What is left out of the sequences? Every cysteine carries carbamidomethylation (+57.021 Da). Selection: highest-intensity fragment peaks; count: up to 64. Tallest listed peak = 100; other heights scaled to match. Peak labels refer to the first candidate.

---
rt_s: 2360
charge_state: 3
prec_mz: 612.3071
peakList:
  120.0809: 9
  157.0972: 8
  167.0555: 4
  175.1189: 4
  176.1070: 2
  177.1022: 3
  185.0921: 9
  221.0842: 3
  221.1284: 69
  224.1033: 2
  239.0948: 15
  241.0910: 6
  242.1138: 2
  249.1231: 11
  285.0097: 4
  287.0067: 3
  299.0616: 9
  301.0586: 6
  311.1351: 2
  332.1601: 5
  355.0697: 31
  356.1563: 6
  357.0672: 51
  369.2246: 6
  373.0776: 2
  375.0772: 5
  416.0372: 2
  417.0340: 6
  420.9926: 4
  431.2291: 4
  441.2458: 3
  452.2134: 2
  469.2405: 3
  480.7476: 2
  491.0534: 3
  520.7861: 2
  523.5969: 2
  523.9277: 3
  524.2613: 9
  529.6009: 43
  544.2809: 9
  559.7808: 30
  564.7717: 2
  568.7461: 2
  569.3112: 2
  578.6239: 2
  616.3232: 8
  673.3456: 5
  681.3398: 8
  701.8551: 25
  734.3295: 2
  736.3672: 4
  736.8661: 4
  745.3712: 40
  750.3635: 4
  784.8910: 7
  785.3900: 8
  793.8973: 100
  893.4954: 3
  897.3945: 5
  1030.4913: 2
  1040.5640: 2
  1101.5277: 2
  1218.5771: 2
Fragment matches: 175.1189 y1 +R | 369.2246 y3 +PP | 480.7476 y9++ | 524.2613 y10++ +S | 559.7808 y11++ +A | 616.3232 y12++ +I | 673.3456 y13++ +N | 701.8551 y14++ +G | 745.3712 y15++ +S | 793.8973 y16++ +P | 529.6009 y16+++ | 578.6239 y17+++ +F | 249.1231 b2 +TF | 1030.4913 y10-NH3 | 1101.5277 y11-NH3 | 736.3672 y15-H2O++ | 784.8910 y16-H2O++ | 785.3900 y16-NH3++ | 221.1284 a2 | 157.0972 int(PS-CO) | 185.0921 int(PS) | 224.1033 int(PSG-H2O) | 242.1138 int(PSG) | 332.1601 int(FPS) | 356.1563 int(PSGN) | 469.2405 int(PSGNI) | 120.0809 F immonium | 736.8661 y15-H2O++ isotope
Possible peptides:
* TFPSGNIASSSSSSRPPR 0.99
Matched intensity: 66%; Backbone bonds with an ion: 11 of 17; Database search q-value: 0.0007; Protein: Golgi apparatus membrane protein TVP23 (A0A0F7SRS7); Position in protein: 26-43; Taxon: Phaffia rhodozyma; Precursor neutral mass: 1833.899 Da; Residues whose order the peaks leave open: S10-R15

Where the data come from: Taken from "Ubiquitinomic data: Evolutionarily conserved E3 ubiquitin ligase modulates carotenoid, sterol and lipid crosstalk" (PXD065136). Sample from Phaffia rhodozyma. Sample conditions: strain: CBS 6938; genotype: wild type; material: cells; time: 12 h culture; extract: K-ε-GG ubiquitin remnant peptide enrichment. Digest: trypsin. The fragmentation method was HCD, and the measurements were made on Q Exactive HF-X.